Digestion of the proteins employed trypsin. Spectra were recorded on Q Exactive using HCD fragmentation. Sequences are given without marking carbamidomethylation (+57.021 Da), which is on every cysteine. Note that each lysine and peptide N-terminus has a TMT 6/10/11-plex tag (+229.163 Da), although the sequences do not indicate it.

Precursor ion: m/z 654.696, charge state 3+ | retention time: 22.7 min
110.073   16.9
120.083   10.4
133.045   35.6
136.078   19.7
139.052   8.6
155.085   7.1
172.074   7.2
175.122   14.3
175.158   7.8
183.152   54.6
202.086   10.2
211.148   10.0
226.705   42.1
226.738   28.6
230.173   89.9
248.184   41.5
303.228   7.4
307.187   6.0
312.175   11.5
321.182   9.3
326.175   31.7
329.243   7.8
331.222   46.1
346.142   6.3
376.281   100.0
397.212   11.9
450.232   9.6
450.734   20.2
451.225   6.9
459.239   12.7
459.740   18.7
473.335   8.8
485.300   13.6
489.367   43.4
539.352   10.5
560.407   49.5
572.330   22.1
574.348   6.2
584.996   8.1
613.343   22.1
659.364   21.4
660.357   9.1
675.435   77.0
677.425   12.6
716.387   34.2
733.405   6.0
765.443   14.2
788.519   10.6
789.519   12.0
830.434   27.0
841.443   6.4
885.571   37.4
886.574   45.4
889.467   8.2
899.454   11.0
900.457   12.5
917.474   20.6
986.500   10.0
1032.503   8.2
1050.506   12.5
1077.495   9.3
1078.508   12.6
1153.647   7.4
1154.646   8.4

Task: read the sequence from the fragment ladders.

Precursor (3+) at m/z 654.696: neutral mass 1961.066 Da.

From a start of water plus a proton (19.018), the y ions read from the C-terminal end:
y1 376.281: +357.263 = K(+229.16)
y2 489.367: +113.086 = L/I
y3 560.407: +71.040 = A
y4 675.435: +115.028 = D
y5 788.519: +113.084 = L/I
y6 885.571: +97.052 = P
MH+ - last y ion: 1076.50 = a stretch of undetermined residues

b ladder (N-terminus first), start = proton (1.007):
b1 331.222: +330.215 = T with the terminal +229.16
b3 485.300: +154.078 = maybe G + P; order not shown
b4 572.330: +87.030 = S
b5 659.364: +87.034 = S
b6 716.387: +57.023 = G
b7 830.434: +114.047 = N
b8 917.474: +87.040 = S
b9 1077.495: +160.021 = C(+57.02)

Result: T<gap 154.078>SSGNSCPLDALK, incomplete where a mass is shown. L is written for L/I.

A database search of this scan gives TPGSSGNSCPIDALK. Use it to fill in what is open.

PG accounts for the 154.078 gap (calc. 154.074).
The whole peptide comes to 1961.029 Da, against 1961.066 measured.

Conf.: very strong, 99%
Fragment annotation: C(cam) immonium at 133.045; internal-PG at 155.085; internal-GN at 172.074; internal-PI-28 at 183.152; internal-NS at 202.086; internal-PI at 211.148; whole tag at 230.173; a1 at 303.228; internal-PID at 326.175; b1 at 331.222; internal-SSGN at 346.142; y1 at 376.281; internal-PIDA at 397.212; b3 at 485.300; y2 at 489.367; y3 at 560.407; b4 at 572.330; b5 at 659.364; b5 iso1 at 660.357; y4 at 675.435; b6 at 716.387; y5 at 788.519; b7 at 830.434; y6 at 885.571; a8 at 889.467; b8-18 at 899.454; b8-18 iso1 at 900.457; b8 at 917.474; b9 at 1077.495